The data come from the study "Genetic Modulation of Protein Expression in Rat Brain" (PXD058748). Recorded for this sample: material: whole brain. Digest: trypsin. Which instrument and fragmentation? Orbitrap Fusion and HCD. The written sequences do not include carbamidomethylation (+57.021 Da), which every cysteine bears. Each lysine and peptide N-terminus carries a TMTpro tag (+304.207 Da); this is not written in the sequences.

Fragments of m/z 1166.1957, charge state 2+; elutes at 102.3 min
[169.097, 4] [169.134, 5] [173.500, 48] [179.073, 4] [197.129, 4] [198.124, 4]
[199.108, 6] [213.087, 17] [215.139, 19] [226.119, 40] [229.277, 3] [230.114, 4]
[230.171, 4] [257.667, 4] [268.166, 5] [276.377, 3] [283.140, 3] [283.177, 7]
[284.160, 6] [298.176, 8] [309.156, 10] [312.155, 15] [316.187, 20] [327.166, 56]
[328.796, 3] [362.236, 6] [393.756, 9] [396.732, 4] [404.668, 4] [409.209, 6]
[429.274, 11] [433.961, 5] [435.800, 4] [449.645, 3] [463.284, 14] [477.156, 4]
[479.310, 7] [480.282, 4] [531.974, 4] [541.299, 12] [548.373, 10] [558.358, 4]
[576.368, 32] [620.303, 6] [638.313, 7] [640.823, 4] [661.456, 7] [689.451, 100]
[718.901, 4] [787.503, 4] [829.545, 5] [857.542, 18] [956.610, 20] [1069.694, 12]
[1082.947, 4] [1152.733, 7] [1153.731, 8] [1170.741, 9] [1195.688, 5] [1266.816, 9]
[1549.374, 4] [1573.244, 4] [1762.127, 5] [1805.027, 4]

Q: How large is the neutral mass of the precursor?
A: The m/z less the proton mass (1.00728), all multiplied by 2, is 2330.377 Da.

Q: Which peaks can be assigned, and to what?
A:
| m/z | ion |
|---|---|
| 215.139 | y2 |
| 316.187 | y3 |
| 541.299 | y5 |
| 362.236 | b1 |
| 463.284 | b2 |
| 576.368 | b3 |
| 689.451 | b4 |
| 857.542 | b6 |
| 956.610 | b7 |
| 1069.694 | b8 |
| 1170.741 | b9 |
| 197.129 | y2-H2O |
| 298.176 | y3-H2O |
| 558.358 | b3-H2O |
| 1152.733 | b9-H2O |
| 548.373 | a3 |
| 661.456 | a4 |
| 829.545 | a6 |
| 169.097 | int(PA) |
| 198.124 | int(PQ-CO) |
| 199.108 | int(TP) |
| 213.087 | int(PD) |
| 226.119 | int(PQ) |
| 230.114 | int(QT) |
| 268.166 | int(PAV) |
| 309.156 | int(PQT-H2O) |
| 312.155 | int(VPD) |
| 327.166 | int(PQT) |
| 409.209 | int(PVPD) |
| 638.313 | int(PDVPQT) |
| 1153.731 | b9-H2O M+1 |

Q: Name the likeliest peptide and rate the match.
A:
1. GTLLPAVLTLPVPDVPQTPV, probability 98%

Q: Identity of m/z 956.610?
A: m/z 956.610 is due to b7, that is, the first 7 residues (GTLLPAV), charge 1+.

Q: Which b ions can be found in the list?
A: b1, b2, b3, b4, b6, b7, b8 and b9.

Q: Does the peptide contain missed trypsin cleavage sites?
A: Missed cleavages: none.

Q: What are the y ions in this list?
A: y2, y3 and y5.